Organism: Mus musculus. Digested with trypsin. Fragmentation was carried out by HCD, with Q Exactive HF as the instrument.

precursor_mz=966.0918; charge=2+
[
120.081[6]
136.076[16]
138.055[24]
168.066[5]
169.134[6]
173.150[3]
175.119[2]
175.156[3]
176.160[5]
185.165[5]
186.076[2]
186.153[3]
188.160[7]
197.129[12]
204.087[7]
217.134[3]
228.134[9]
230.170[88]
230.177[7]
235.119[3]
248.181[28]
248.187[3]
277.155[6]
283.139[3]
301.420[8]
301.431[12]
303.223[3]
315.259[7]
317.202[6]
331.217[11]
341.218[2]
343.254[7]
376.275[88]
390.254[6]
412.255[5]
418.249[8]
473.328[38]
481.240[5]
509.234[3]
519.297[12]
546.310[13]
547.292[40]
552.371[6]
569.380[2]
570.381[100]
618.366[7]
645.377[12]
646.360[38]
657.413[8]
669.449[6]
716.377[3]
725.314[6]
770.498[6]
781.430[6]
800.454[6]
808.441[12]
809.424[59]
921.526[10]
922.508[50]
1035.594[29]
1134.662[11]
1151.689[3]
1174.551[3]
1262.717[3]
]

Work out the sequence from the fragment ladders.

A neutral mass of 1930.169 Da follows from the precursor at m/z 966.0918 with charge 2+.

y series (read from the C-terminus; start 19.018, water plus a proton):
y1 376.275: +357.257 = K(+229.16)
y2 473.328: +97.053 = P
y3 570.381: +97.053 = P
y4 669.449: +99.068 = V
Last y ion to whole peptide (MH+): 1261.73 = residues left unassigned

b ladder from the N-terminus, baseline proton = 1.007:
b1 331.217: +330.210 = T with the terminal +229.16
b2 418.249: +87.032 = S
b3 547.292: +129.043 = perhaps E
b4 646.360: +99.068 = V
b5 809.424: +163.064 = Y
b6 922.508: +113.084 = L/I
b7 1035.594: +113.086 = L/I
b8 1134.662: +99.068 = V
b9 1262.717: +128.055 = Q

Reading, N- to C-terminus: [TMT6plex]-TS(129.043 Da)VYLLVQVPPK[TMT6plex] (unresolved stretches are given as masses). Any L could be I.

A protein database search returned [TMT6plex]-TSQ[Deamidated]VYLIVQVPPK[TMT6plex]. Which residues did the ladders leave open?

129.043 = Q[Deamidated] (calculated 129.043)
Whole peptide: calculated 1930.154 Da, measured 1930.169.

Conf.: 98%
Peaks accounted for: 570.381 -> y3, 230.170 -> cleaved tag, 376.275 -> y1, 809.424 -> b5, 922.508 -> b6, 547.292 -> b3, 473.328 -> y2, 646.360 -> b4, 1035.594 -> b7, 136.076 -> imm. Y, 197.129 -> VP internal, 519.297 -> a3, 331.217 -> b1, 1134.662 -> b8, 228.134 -> VQ internal, 418.249 -> b2, 618.366 -> a4, 669.449 -> y4, 781.430 -> a5, 169.134 -> VP-CO internal, 552.371 -> y3-H2O, 390.254 -> a2, 277.155 -> YL internal, 303.223 -> a1, 1262.717 -> b9, 341.218 -> IVQ internal